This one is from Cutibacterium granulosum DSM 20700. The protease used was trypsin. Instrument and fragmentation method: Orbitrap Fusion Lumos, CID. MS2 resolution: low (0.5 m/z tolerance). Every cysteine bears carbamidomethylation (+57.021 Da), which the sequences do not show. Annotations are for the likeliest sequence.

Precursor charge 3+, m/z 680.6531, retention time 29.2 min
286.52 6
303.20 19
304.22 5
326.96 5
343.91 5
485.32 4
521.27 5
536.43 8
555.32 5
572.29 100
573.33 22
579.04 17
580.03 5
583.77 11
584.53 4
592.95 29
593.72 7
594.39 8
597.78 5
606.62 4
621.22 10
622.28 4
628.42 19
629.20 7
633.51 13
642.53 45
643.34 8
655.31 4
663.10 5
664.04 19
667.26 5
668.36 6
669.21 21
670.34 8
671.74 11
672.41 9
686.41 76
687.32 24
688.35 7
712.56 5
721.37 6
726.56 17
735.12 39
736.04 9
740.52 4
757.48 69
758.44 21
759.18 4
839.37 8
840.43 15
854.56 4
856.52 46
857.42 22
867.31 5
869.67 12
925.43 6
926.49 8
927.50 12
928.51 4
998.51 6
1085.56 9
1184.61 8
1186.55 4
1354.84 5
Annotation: y2 = 303.20, y5 = 572.29, y6 = 686.41, y6^2 = 343.91, y7 = 757.48, y8 = 856.52, y9^2 = 485.32, y11 = 1186.55, b8 = 854.56, b11 = 1184.61, b11^2 = 592.95, b12^2 = 642.53, b13 = 1354.84, b14^2 = 735.12, b17^2 = 869.67, y5-NH3 = 555.32, y13-H2O^2 = 664.04, b11-H2O^2 = 583.77, b12-H2O^2 = 633.51, y5 isotope = 573.33, y6 isotope = 687.32, y7 isotope = 758.44, y8 isotope = 857.42
Sequence: LEHGVCSACGIVANPGDQR (very high, 99%)
Modifications: only the fixed ones
Chemical formula: C82H134N28O29S2
Monoisotopic mass: 2038.9313 Da
Explained intensity: 65%
Bonds covered: 7 of 18
Protein match: CT398-like coiled coil hairpin domain-containing protein (H641_07507, U1GFU8)
Species: Cutibacterium granulosum
Stretches of unproven order: L1-A8, C9-G10, P15-D17, Q18-R19